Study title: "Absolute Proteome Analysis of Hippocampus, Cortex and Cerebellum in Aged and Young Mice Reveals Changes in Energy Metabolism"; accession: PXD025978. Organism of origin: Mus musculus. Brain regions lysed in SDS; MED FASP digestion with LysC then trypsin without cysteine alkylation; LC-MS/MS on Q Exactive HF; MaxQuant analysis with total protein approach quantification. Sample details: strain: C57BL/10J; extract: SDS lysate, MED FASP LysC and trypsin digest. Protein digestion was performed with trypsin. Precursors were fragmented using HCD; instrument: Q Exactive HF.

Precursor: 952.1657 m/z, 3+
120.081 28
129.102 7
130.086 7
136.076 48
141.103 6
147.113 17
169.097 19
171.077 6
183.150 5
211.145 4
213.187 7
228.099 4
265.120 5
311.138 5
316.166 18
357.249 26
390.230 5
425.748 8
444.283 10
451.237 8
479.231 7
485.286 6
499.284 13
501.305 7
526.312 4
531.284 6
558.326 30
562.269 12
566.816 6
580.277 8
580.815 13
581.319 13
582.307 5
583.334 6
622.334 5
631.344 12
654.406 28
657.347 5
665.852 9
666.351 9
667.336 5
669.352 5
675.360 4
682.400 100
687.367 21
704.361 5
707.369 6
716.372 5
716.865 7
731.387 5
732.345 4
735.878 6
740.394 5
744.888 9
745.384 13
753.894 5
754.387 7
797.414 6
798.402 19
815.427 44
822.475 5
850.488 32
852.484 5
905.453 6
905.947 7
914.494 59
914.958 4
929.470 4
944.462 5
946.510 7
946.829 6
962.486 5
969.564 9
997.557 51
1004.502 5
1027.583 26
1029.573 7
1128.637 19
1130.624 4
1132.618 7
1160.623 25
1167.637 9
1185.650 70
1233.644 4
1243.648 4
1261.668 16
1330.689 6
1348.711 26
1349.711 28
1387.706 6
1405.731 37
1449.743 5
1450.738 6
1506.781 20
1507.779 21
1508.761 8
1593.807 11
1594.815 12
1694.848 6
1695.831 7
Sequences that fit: {"IRAGGAGVPAFYTSTGYGTLVQEGGSPIK": 0.99}
Share of listed intensity explained: 86%
Backbone bonds with an ion: 22 of 28
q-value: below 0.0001
Precursor neutral mass: 2853.475 Da
Stretches of unproven order: I1-A6, P27-I28
Assigned peaks:
- imm. F, 120.081
- y(1)-H2O, 129.102
- y(1)-NH3, 130.086
- imm. Y, 136.076
- internal-PA-CO, 141.103
- y(1), 147.113
- internal-PA, 169.097
- internal-PI-CO, 183.150
- internal-PI, 211.145
- internal-YT, 265.120
- internal-FY, 311.138
- internal-PAF, 316.166
- y(3), 357.249
- b(9)++, 390.230
- b(10)++, 425.748
- y(4), 444.283
- internal-PAFY, 479.231
- b(11)++, 499.284
- y(5), 501.305
- b(6), 526.312
- y(6), 558.326
- internal-PAFYT, 580.277
- b(12)++, 580.815
- b(12)++ isotope, 581.319
- b(7), 583.334
- b(13)-H2O++, 622.334
- b(13)++, 631.344
- a(8), 654.406
- b(14)-H2O++, 665.852
- b(14)-NH3++, 666.351
- y(7)-H2O, 669.352
- b(8), 682.400
- y(7), 687.367
- b(15)-H2O++, 716.372
- b(15)-NH3++, 716.865
- b(16)-H2O++, 744.888
- b(16)-NH3++, 745.384
- b(16)++, 753.894
- y(16)++, 797.414
- y(8)-NH3, 798.402
- y(8), 815.427
- b(10), 850.488
- b(19)-H2O++, 905.453
- b(19)-NH3++, 905.947
- y(9), 914.494
- y(18)++, 929.470
- b(20)-NH3++, 962.486
- a(11), 969.564
- b(11), 997.557
- y(10), 1027.583
- y(11), 1128.637
- b(12), 1160.623
- y(12)-H2O, 1167.637
- y(12), 1185.650
- b(13)-H2O, 1243.648
- b(13), 1261.668
- b(14)-H2O, 1330.689
- b(14), 1348.711
- b(14) isotope, 1349.711
- y(14)-H2O, 1387.706
- y(14), 1405.731
- b(15), 1449.743
- b(15) isotope, 1450.738
- b(16), 1506.781
- b(16) isotope, 1507.779
- y(16), 1593.807
- y(16) isotope, 1594.815
- y(17), 1694.848